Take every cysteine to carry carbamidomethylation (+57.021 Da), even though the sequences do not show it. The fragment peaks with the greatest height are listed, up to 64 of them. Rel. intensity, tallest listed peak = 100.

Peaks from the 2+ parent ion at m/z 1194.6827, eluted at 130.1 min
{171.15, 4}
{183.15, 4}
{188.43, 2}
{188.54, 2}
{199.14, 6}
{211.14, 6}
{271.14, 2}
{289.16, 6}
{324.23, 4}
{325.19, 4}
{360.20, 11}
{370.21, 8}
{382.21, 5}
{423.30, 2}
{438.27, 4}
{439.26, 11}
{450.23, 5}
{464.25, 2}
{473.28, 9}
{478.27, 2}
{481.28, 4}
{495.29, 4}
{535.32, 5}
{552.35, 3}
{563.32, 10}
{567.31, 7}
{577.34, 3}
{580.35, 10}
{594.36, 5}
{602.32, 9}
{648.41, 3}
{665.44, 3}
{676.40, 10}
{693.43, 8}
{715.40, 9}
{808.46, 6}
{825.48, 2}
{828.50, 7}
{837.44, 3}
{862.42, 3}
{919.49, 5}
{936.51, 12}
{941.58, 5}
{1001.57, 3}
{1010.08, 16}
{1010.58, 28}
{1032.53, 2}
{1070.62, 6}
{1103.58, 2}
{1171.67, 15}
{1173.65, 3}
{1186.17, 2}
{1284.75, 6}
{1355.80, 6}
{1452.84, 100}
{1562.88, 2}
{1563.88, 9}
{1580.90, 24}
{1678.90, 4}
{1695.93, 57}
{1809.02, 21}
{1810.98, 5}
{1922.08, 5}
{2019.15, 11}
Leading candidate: VVGNPLIDQPALTELLLEIAGGR
Confidence in the match: 0.99
Alternative assignments: none close
Modified residues: none | Theoretical neutral mass: 2387.3424 Da | Bonds covered: 18 of 22 | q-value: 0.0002 | From protein: ATP synthase subunit delta (atpH, A0A9E4N603) | Position in protein: 48-70 | Order not shown by the fragments: G3-N4, G21-R23
Assigned peaks:
171.15  a2
183.15  int. PL-CO
199.14  b2
211.14  int. PL
271.14  int. VGN
289.16  y3
324.23  int. PLI
325.19  int. NPL
360.20  y4
370.21  b4
382.21  int. GNPL
438.27  int. NPLI
439.26  int. PLID
450.23  b5-NH3
473.28  y5
552.35  a6
563.32  b6-NH3
567.31  int. PLIDQ
577.34  y11-H2O(2+)
580.35  b6
602.32  y6
676.40  b7-NH3
693.43  b7
715.40  y7
808.46  b8
828.50  y8
919.49  b9-NH3
936.51  b9
941.58  y9
1001.57  y19-NH3(2+)
1010.08  y19(2+)
1010.58  y19(2+) iso1
1070.62  y10
1171.67  y11
1186.17  prec-NH3(2+)
1284.75  y12
1355.80  y13
1452.84  y14
1562.88  y15-H2O
1563.88  y15-NH3
1580.90  y15
1678.90  y16-NH3
1695.93  y16
1809.02  y17
1922.08  y18
2019.15  y19

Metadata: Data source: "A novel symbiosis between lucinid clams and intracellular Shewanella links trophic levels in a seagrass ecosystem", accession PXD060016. Gill proteins extracted in SDT buffer and digested with trypsin by FASP; 800 ng of peptides separated on a 75 cm C18 column with a 140 min gradient; Q Exactive HF data-dependent top-15 HCD acquisition. Sample conditions: organism: Loripes orbiculatus with symbionts (Candidatus Thiodiazotropha taylori, Shewanella sp.); material: gill tissue; setting: intertidal seagrass sediment. The protease here was trypsin. The instrument was Q Exactive HF, and the fragmentation method was HCD.